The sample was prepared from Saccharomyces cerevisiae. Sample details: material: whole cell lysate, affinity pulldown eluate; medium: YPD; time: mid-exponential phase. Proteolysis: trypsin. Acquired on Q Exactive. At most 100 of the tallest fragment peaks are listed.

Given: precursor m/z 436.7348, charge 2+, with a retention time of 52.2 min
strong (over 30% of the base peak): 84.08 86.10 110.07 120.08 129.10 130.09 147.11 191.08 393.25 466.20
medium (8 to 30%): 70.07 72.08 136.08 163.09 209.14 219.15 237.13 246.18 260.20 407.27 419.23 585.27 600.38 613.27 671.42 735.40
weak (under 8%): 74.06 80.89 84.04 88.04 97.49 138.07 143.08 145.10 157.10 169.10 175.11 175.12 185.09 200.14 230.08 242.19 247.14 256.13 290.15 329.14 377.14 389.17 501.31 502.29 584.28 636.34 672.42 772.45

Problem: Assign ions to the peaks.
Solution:
147.11,y1 +K
260.20,y2 +L
407.27,y3 +F
636.34,y5 +ND
735.40,y6 +V
237.13,b2 +HV
466.20,b4 +ND
613.27,b5 +F
129.10,y1-H2O
130.09,y1-NH3
242.19,y2-H2O
209.14,a2
585.27,a5
230.08,int ND
329.14,int VND
377.14,int NDF
72.08,Imm-V
84.08,Imm-K-NH3
86.10,Imm-L/I
88.04,Imm-D
110.07,Imm-H
120.08,Imm-F

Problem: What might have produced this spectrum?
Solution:
1) HVNDFLK (prob. 0.99)